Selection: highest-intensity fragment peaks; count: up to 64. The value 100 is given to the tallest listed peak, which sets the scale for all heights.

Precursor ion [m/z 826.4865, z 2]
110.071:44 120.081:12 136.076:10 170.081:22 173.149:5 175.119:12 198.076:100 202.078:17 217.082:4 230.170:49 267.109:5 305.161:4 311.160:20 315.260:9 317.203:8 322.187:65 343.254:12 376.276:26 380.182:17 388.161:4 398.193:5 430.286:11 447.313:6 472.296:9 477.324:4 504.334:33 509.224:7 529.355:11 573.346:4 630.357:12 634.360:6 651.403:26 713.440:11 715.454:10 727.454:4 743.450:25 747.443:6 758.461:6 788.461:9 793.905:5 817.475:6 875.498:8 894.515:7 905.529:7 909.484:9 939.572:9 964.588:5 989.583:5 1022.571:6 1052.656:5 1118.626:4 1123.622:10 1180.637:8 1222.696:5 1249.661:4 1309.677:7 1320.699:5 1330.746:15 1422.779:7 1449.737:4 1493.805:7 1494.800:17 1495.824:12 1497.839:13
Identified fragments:
  376.276 y1
  634.360 y3
  747.443 y4
  894.515 y5
  1022.571 y6
  1123.622 y7
  1222.696 y8
  317.203 b1
  430.286 b2
  529.355 b3
  758.461 b5
  905.529 b6
  817.475 precursor-H2O^2
  120.081 imm. F
  230.170 whole tag
First choice: [+229.1629]-SLVTQFLEEK[+229.1629]
How sure: high
Other contenders: none
Theoretical neutral mass: 1650.9598 Da
Precursor mass error: -0.8 ppm
Intensity explained: 21%
Backbone bonds with an ion: 8 of 9
Residues the ladder does not order: none

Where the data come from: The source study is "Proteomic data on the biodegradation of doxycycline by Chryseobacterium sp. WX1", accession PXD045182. Species: Chryseobacterium sp. P567. Protease used: trypsin. Fragmentation by HCD; spectra measured on Orbitrap Exploris 480.